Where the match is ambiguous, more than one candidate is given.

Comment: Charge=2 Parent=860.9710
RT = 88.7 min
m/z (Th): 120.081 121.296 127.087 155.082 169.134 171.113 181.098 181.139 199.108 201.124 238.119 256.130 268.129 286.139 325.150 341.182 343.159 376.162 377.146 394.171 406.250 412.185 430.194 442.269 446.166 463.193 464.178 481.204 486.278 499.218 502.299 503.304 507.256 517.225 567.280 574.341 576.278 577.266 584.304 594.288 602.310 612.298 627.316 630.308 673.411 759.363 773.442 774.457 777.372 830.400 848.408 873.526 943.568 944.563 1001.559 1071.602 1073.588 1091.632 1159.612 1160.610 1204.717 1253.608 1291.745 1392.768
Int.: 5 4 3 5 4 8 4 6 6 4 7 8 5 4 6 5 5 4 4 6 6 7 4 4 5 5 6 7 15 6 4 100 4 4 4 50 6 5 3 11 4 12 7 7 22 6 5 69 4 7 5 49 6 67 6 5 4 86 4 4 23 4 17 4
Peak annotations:
imm(F) 120.081
internal GP-CO 127.087
internal GP 155.082
internal AV 171.113
internal PT-H2O 181.098
y(1) 181.139
internal PT 199.108
internal SL 201.124
internal GPT-H2O 238.119
internal GPT 256.130
internal PTS-H2O 268.129
internal PTS 286.139
internal SGPT 343.159
y(4) 406.250
b(5)-H2O 412.185
b(5) 430.194
y(5)-NH3 486.278
b(6)-H2O 499.218
y(5) 503.304
b(6) 517.225
y(6) 574.341
b(7)-H2O 612.298
b(7) 630.308
y(7) 673.411
b(8)-H2O 759.363
y(8) 774.457
b(8) 777.372
b(9)-H2O 830.400
b(9) 848.408
y(9) 873.526
y(10) 944.563
y(11) 1091.632
y(12) 1204.717
y(13) 1291.745
Best match: SSGPTSLFAVTVAPPGAR(+6.02) (0.99)
Calculated mass: 1719.9251 Da | Intensity explained: 81% | Bond coverage: 11 of 17 | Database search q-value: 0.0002 | Protein: Heterogeneous nuclear ribonucleoprotein U (HNRNPU, Q00839) | Residues: 187-204 | Organism: Homo sapiens | Neutral mass: 1719.927 Da

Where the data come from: Origin (species): Homo sapiens. Quantitative proteomic characterization of stomach (gastric) cancer cell lines using a SILAC-labelled reference proteome as an internal standard. Several gastric cancer cell lines (SNU-1, SNU-5, SNU-16, MKN-45, MKN-74) were analysed with replicates and peptide fractionation. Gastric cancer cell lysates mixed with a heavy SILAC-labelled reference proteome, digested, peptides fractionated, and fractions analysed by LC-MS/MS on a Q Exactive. Sample conditions: strain: SNU-1; material: cells; health: stomach cancer; fraction: fraction 7. Digestion of the proteins employed trypsin. Fragment spectra were generated by HCD and measured on Q Exactive.